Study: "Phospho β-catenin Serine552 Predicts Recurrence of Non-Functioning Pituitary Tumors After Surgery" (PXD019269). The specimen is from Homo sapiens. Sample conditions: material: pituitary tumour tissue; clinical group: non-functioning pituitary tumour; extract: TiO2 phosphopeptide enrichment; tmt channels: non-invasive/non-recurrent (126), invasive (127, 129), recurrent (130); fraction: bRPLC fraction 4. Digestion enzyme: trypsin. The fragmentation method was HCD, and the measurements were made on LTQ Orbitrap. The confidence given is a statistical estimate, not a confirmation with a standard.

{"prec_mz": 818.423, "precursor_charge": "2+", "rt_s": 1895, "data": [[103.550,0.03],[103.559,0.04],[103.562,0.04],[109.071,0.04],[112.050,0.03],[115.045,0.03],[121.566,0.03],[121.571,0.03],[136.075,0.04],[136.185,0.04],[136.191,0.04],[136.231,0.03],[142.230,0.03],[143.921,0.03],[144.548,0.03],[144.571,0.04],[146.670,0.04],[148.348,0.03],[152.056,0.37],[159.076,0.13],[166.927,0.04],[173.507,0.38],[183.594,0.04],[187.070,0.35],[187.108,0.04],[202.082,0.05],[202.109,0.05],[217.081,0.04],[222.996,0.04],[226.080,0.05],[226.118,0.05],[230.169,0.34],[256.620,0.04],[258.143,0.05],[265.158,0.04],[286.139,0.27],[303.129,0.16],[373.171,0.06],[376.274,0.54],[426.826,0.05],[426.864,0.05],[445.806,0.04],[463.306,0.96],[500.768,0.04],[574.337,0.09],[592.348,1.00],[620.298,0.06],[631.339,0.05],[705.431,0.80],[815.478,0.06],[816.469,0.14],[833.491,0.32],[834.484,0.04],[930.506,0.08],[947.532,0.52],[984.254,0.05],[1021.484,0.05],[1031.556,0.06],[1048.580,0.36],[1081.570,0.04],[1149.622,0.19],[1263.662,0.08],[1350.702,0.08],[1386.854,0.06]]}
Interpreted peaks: y(3) (592.348), y(2) (463.306), y(4) (705.431), y(1) (376.274), y(6) (947.532), y(7) (1048.580), b(2) (187.070), whole tag (230.169), y(5) (833.491), b(3) (286.139), y(8) (1149.622), internal SNT (303.129), y(5)-17 (816.469), a(2) (159.076), y(3)-18 (574.337), y(6)-17 (930.506), y(9) (1263.662), y(10) (1350.702), y(5)-18 (815.478), y(7)-17 (1031.556), b(4) (373.171), internal SN (202.082), a(3) (258.143), internal ES (217.081), internal VS (187.108)
Candidates, best first:
1. DAVSNTTNQLESK(tmt), probability 0.99
Mods: a TMT 6/10/11-plex tag on K13; Molecular formula: C64[13C]4H115N18[15N]O27; Explained intensity: 75%; Cleavages seen: 11 of 12; Precursor neutral mass: 1634.831 Da